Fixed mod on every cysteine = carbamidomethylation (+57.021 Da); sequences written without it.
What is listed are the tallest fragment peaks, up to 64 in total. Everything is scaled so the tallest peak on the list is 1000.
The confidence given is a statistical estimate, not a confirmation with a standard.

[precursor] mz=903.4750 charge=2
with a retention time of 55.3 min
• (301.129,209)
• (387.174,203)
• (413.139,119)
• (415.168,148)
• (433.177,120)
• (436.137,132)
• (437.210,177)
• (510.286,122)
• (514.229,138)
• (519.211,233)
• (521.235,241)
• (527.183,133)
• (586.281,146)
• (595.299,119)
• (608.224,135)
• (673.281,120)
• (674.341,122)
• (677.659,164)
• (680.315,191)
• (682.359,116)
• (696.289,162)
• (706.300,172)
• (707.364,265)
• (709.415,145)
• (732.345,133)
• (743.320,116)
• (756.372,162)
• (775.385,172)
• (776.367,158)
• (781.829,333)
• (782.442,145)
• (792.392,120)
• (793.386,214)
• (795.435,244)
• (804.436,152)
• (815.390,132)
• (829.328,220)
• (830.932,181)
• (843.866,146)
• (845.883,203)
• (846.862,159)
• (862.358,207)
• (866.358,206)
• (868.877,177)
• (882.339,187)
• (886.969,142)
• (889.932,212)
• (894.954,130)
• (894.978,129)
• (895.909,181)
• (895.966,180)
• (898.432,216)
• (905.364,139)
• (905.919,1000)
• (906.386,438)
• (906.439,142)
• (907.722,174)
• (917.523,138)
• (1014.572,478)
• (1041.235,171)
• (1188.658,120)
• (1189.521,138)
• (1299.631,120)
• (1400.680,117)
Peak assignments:
- 804.436: y8+
- 917.523: y9+ +I
- 1014.572: y10+ +P
- 521.235: b5+
- 792.392: b8+ +SAL
- 894.978: precursor-NH3++
Potential peptides:
1. FASNTSALPISEIAAVSK, probability 0.60

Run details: Sample details: organism: Macaca fascicularis; material: sperm. The peptides come from proteins digested with trypsin. Acquisition was done on timsTOF Pro.